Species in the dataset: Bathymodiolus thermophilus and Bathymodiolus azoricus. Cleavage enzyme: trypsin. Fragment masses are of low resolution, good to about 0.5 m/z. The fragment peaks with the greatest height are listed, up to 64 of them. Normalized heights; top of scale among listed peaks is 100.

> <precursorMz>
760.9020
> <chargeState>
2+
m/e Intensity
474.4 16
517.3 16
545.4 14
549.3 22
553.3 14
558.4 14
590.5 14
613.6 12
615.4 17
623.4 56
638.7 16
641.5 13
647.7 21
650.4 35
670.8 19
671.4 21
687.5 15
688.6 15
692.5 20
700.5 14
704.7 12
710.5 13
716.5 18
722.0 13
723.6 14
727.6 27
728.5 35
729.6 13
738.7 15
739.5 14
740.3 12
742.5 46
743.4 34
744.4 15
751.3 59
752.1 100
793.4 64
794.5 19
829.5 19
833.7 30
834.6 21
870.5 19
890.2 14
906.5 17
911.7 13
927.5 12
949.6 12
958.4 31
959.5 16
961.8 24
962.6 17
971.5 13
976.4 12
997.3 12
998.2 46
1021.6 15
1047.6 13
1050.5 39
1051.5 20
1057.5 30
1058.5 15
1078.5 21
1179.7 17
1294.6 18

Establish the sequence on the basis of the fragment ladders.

The precursor ion (m/z 760.9020, charge 2+) has a neutral mass of 1519.789 Da.

y ions, from the C-terminus, starting at water plus a proton (19.018):
y(n) 474.4: +455.4 = a gap, left open
y(n) 545.4: +71.0 = A
y(n) 692.5: +147.1 = maybe F, or M(+15.99)
y(n) 793.4: +100.9 = T
y(n) 906.5: +113.1 = L/I
y(n) 1021.6: +115.1 = D
y(n) 1078.5: +56.9 = G
y(n) 1179.7: +101.2 = T
y(n) 1294.6: +114.9 = D
Difference between MH+ and the last y ion: 226.2 = perhaps E + P, or L/I + L/I (order unknown)

Start at 1.007 (a proton) and follow the b series from the N-terminus:
b(n) 615.4: +614.4 = a gap, left open
b(n) 728.5: +113.1 = L/I
b(n) 829.5: +101.0 = T
b(n) 976.4: +146.9 = maybe F, or M(+15.99)
b(n) 1047.6: +71.2 = A
Last b ion to whole peptide (MH+, less water): 455.2 = a gap, left open

These steps get as far as {226.2}DTGDLT{146.9}A{455.4}, leaving the gaps open. Each L may be isoleucine.

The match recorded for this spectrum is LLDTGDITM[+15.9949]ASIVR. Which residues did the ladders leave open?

The gap of 226.2 is LL, calculated 226.168.
The gap of 146.9 is M[+15.9949], calculated 147.035.
The gap of 455.4 is SIVR, calculated 455.286.
Its calculated mass is 1519.792 Da, and the precursor gives 1519.789.

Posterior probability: 0.99
Ion assignments: y4 = 474.4, y5 +A = 545.4, y6 +M[+15.9949] = 692.5, y7 +T = 793.4, y8 +I = 906.5, y9 +D = 1021.6, y10 +G = 1078.5, y11 +T = 1179.7, y11^2+ = 590.5, y12 +D = 1294.6, y13^2+ +L = 704.7, b6 = 615.4, b7 +I = 728.5, b8 +T = 829.5, b9 +M[+15.9949] = 976.4, b10 +A = 1047.6, b7-H2O = 710.5, b9-H2O = 958.4, precursor-H2O^2+ = 752.1, b7 M+1 = 729.6, y7 M+1 = 794.5, b9-H2O M+1 = 959.5